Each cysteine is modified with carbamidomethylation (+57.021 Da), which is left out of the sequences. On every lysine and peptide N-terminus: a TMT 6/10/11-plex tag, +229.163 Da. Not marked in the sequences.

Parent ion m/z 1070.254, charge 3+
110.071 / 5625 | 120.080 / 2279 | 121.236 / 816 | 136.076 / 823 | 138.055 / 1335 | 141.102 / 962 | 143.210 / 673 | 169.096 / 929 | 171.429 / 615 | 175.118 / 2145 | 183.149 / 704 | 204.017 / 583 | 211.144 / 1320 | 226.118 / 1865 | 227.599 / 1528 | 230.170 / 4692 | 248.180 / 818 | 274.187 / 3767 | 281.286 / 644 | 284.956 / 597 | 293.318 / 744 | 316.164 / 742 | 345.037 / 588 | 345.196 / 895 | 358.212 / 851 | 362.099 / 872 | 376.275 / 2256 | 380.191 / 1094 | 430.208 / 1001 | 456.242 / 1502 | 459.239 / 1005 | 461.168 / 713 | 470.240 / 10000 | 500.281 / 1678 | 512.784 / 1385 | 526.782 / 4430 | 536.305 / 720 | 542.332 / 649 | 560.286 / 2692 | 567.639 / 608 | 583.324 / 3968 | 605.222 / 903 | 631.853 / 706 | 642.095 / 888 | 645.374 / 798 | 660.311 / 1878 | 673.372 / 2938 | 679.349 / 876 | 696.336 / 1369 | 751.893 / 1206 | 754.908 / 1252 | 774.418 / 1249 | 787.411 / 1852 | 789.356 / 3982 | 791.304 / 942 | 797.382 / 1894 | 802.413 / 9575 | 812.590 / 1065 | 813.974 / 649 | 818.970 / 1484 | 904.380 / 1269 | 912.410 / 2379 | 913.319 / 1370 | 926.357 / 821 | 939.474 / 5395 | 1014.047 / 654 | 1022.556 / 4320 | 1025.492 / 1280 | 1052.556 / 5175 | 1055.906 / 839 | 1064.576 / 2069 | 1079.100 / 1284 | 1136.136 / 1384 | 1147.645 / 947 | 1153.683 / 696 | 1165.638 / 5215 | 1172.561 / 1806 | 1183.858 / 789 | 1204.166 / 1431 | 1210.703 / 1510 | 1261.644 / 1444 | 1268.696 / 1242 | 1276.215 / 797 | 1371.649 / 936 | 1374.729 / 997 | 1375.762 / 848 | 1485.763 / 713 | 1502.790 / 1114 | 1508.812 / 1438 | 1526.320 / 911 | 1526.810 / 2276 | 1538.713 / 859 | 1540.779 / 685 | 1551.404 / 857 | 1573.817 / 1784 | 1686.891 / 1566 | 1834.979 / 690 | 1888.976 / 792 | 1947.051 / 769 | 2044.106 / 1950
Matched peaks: {"110.071": "H immonium", "120.080": "F immonium", "175.118": "y1", "183.149": "int(LP-CO)", "211.144": "int(LP)", "230.170": "intact tag", "274.187": "y2", "345.196": "b1", "358.212": "int(PLF)", "380.191": "int(IEH)", "459.239": "b2", "470.240": "b6++", "500.281": "y4", "526.782": "b7++", "542.332": "int(PLFLA)", "560.286": "b3", "583.324": "b8++", "631.853": "b9++", "645.374": "a4", "660.311": "y5", "673.372": "b4", "679.349": "y9-NH3++", "751.893": "y10++", "774.418": "a5", "787.411": "y11++", "789.356": "y6", "802.413": "b5", "904.380": "y7", "939.474": "b6", "1014.047": "y15-NH3++", "1022.556": "y15++", "1052.556": "b7", "1064.576": "prec-NH3+++", "1079.100": "y16++", "1165.638": "b8", "1204.166": "y18++", "1210.703": "b17++", "1261.644": "y8", "1268.696": "y19++", "1374.729": "y9", "1375.762": "b10", "1485.763": "y10-NH3", "1502.790": "y10", "1508.812": "b22-H2O++", "1573.817": "y11", "1686.891": "y12", "1947.051": "y14", "2044.106": "y15"}
Peptide: DNTIEHLLPLFLAQLKDECPEVR [0.99]
Modifications: only the fixed ones
Chemical formula: C138[13C]8H236N34[15N]2O42S
Monoisotopic mass: 3207.7368 Da
Explained intensity: 68%
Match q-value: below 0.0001
Protein: Serine/threonine-protein phosphatase 2A 65 kDa regulatory subunit A alpha isoform (Ppp2r1a, Q76MZ3)
Position in protein: 359-381

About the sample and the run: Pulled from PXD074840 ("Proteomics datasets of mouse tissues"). Sample source (organism): Mus musculus. Recorded for this sample: strain: C57BL/6N; sex: male and female mixed in TMT set. Proteolytic enzyme: trypsin. Fragmentation was carried out by HCD, with Orbitrap Exploris 240 as the instrument.